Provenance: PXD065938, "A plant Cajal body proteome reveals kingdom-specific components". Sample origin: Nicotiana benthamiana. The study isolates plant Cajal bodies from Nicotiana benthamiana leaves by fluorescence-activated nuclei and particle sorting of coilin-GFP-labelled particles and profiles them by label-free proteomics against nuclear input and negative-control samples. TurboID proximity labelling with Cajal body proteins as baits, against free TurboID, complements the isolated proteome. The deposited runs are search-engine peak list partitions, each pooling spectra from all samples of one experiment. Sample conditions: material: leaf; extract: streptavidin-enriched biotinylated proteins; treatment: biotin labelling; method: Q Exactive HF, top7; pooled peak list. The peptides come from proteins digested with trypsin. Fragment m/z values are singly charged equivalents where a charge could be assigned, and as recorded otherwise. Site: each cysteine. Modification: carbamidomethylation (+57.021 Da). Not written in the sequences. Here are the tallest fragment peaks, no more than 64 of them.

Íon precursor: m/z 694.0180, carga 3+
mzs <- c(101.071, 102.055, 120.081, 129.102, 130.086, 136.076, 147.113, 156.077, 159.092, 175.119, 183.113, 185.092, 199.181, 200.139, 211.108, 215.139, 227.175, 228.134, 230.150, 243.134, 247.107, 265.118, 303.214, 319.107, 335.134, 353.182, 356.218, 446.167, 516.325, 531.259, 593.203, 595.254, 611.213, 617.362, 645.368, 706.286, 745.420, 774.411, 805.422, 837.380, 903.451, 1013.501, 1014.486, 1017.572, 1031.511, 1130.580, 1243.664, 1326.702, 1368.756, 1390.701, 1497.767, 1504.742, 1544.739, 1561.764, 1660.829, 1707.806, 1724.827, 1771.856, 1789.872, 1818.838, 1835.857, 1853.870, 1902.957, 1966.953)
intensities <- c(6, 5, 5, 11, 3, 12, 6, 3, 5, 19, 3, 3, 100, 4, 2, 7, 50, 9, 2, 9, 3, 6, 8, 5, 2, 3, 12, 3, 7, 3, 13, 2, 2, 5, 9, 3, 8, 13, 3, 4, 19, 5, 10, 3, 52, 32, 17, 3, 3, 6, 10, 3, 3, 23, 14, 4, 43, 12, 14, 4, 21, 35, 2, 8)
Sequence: LLEYGNM(ox)LVQEQ(deam)ENVKR
Assignment confidence: secure, 99%
Could also be: nothing close
Modifications: oxidation on M7 and deamidation on Q12
Molecular formula: C89H146N24O31S
Calculated monoisotopic mass: 2079.0307 Da
Precursor mass error: +0.7 ppm
Share of listed intensity explained: 84%
Backbone bonds with an ion: 15 of 16
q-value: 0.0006
Residues the ladder does not order: N14-V15
Marked peaks: 101.071 -> Q immonium, 102.055 -> E immonium, 136.076 -> Y immonium, 175.119 -> y1, 199.181 -> a2, 200.139 -> int. VQ-CO, 215.139 -> int. LE-CO, 227.175 -> b2, 228.134 -> int. VQ, 243.134 -> int. LE, 303.214 -> y2, 319.107 -> int. GNM(ox), 335.134 -> int. YGN, 356.218 -> b3, 516.325 -> y4, 645.368 -> y5, 774.411 -> y6, 837.380 -> b7, 903.451 -> y7, 1013.501 -> y8-H2O, 1014.486 -> y8-NH3, 1031.511 -> y8, 1130.580 -> y9, 1243.664 -> y10, 1326.702 -> y11-CH4SO, 1390.701 -> y11, 1497.767 -> y13-CH4SO, 1504.742 -> y12, 1544.739 -> y13-NH3, 1561.764 -> y13, 1660.829 -> y14-CH4SO, 1707.806 -> y14-NH3, 1724.827 -> y14, 1789.872 -> y15-CH4SO, 1835.857 -> y15-H2O, 1853.870 -> y15, 1902.957 -> y16-CH4SO, 1966.953 -> y16